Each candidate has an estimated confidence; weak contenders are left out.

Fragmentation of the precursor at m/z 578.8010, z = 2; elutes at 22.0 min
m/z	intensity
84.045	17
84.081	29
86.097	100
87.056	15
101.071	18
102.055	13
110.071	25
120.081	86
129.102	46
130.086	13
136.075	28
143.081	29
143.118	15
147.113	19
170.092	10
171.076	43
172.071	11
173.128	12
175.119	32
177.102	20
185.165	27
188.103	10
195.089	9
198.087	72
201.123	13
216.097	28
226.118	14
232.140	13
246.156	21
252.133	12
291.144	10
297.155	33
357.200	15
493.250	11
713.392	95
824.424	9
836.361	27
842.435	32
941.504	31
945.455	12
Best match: [Carbamidomethyl]-GTVEPQLEAR
Match probability: 65%
Other possibilities: something unlisted, probability 35%
Peak labels:
mz,ion
86.097,Imm-L/I
713.392,y6+
198.087,b2-H2O+
297.155,b3-H2O+
175.119,y1+
842.435,y7+
941.504,y8+
216.097,b2+
246.156,y2+
101.071,Imm-Q
84.045,Imm-E-H2O
357.200,y6++
87.056,a1+
226.118,PQ internal
201.123,TV internal
102.055,Imm-E
173.128,TV-CO internal
188.103,a2+
824.424,y7-H2O+

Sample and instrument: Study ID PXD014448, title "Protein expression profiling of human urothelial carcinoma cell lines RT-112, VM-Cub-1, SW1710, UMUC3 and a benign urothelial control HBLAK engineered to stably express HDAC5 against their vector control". The sample was obtained from Homo sapiens. Recorded for this sample: strain: UM-UC-3; material: cultured cells; genotype: empty vector control; health: urothelial carcinoma; medium: DMEM GlutaMAX with 10% fetal calf serum. The peptides result from digestion with trypsin. How were the spectra acquired? On Q Exactive, using HCD.